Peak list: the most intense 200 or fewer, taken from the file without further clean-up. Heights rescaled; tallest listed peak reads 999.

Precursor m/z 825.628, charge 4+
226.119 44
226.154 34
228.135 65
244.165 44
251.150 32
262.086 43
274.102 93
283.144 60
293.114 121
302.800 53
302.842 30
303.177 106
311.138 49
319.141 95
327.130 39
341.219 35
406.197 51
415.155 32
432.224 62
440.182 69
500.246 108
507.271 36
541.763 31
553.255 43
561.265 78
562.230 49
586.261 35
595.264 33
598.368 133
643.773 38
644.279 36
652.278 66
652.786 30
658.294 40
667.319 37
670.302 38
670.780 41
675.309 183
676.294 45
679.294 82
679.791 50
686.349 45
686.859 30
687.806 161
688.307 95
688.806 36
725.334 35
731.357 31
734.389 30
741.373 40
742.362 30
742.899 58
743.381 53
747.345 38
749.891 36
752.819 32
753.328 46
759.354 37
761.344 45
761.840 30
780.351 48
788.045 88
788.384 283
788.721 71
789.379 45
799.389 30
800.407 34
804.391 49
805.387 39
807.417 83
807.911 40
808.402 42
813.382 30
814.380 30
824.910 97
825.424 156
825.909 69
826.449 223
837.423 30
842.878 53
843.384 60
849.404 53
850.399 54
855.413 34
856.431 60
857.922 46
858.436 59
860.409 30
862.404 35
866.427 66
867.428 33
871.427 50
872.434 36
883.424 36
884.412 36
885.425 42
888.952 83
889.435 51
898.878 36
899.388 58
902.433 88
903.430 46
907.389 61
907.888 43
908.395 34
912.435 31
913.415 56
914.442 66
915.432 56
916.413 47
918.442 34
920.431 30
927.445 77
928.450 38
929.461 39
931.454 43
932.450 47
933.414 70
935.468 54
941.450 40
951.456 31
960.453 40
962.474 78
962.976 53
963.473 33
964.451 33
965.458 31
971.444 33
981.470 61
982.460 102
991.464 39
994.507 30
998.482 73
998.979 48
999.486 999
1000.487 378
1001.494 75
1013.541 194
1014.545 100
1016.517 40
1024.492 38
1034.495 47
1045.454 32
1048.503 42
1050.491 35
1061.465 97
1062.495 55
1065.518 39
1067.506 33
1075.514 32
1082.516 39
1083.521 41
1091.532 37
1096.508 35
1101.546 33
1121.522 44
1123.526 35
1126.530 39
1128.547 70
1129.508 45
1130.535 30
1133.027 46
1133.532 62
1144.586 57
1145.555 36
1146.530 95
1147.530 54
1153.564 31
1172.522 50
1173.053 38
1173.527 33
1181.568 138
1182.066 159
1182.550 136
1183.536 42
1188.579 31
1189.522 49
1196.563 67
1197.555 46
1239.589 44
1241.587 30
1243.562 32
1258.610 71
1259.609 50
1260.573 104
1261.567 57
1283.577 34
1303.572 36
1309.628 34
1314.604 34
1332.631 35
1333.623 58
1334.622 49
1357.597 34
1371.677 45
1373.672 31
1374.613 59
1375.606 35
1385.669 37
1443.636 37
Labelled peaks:
228.135 int LN
262.086 int NM[Oxidation]
283.144 int FY-CO
293.114 int YE
303.177 y2
311.138 int FY
341.219 int ILN
406.197 int YEI
415.155 b4
432.224 y3
440.182 int FYE
500.246 y8(2+)
561.265 y4
562.230 b5
586.261 b10-H2O(2+)
595.264 b10(2+)
643.773 b11-NH3(2+)
644.279 b11-NH3(2+)+i
652.278 b11(2+)
652.786 b11(2+)+i
658.294 y5-NH3
675.309 y5
679.294 b12-NH3(2+)
679.791 b12-NH3(2+)+i
687.806 b12(2+)
688.307 b12(2+)+i
688.806 b12(2+)+2i
752.819 b13-NH3(2+)
761.344 b13(2+)
761.840 b13(2+)+i
788.384 y6
799.389 y13-H2O(2+)
808.402 y13(2+)
842.878 b14(2+)
843.384 b14(2+)+i
884.412 y7-H2O
885.425 y7-NH3
898.878 b15-NH3(2+)
902.433 y7
903.430 y7+i
907.389 b15(2+)
907.888 b15(2+)+i
908.395 b15(2+)+2i
913.415 y22(3+)
933.414 b8
962.474 y23(3+)
981.470 y8-H2O
982.460 y8-NH3
999.486 y8
1000.487 y8+i
1001.494 y8+2i
1061.465 b9
1129.508 y9-NH3
1146.530 y9
1147.530 y9+i
1172.522 b10-NH3
1173.527 b10-NH3+i
1189.522 b10
1196.563 y10-CH4SO
1239.589 y20-H2O(2+)
1243.562 y10-NH3
1260.573 y10
1261.567 y10+i
1303.572 b11
1357.597 b12-NH3
1373.672 y11
1374.613 b12
1375.606 b12+i
First choice: ADNNFNKEQQNAFYEILNM[Oxidation]PNLNEEQR - 99%
Modifications: oxidation on M19; Formula: C140H211N41O50S; Explained intensity: 45%; Bonds covered: 20 of 26; Source protein: Immunoglobulin G-binding protein A (spa, P38507); Residues the ladder does not order: A1-N4, N6-E8, Q26-R27

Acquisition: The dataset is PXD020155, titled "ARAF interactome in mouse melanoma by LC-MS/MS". Organism: Mus musculus. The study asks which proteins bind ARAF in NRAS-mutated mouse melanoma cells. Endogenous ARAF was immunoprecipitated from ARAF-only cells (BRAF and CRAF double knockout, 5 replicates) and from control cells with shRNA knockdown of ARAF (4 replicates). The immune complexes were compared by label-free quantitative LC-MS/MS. Conditions of this sample: strain: NRAS-mutated mouse melanoma cells; material: cultured melanoma cells; medium: HAM F-12 with 10% fetal bovine serum; extract: anti-ARAF immunoprecipitation, on-bead tryptic digest. Enzyme used for proteolysis: trypsin. The fragmentation method was HCD, and the measurements were made on Q Exactive HF-X.